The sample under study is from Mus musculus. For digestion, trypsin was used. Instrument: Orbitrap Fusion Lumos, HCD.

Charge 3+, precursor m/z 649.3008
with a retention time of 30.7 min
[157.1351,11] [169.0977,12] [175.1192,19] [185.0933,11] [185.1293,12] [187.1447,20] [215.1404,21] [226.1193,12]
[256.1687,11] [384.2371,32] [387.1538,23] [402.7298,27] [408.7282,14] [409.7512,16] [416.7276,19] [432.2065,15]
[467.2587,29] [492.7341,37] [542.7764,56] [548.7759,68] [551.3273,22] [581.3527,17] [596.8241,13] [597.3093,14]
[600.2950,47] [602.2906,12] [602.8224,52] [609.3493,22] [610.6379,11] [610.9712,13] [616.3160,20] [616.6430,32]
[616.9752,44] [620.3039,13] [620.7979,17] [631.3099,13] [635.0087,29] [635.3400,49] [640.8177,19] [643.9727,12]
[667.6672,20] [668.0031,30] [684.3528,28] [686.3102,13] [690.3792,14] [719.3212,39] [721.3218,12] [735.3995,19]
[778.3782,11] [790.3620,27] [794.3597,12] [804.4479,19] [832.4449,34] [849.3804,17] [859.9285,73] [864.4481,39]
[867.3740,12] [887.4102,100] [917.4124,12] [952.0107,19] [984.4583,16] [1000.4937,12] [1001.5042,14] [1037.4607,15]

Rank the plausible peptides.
{"RVQPQWS[Phospho]PPAGTEPC[Carbamidomethyl]R": "firm"}

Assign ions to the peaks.
y(8) (887.4102), precursor-H3PO4(3+)+i (616.9752), b(7)-H3PO4 (864.4481), y(6) (719.3212), y(9)(2+) (492.7341), b(3) (384.2371), precursor-H3PO4(3+) (616.6430), y(7) (790.3620), b(5) (609.3493), y(1) (175.1192), a(5) (581.3527), y(9) (984.4583), y(3) (432.2065), int PAG (226.1193)

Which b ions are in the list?
b3 and b5.

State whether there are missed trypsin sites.
Missed cleavages: 1; C-terminal to R1.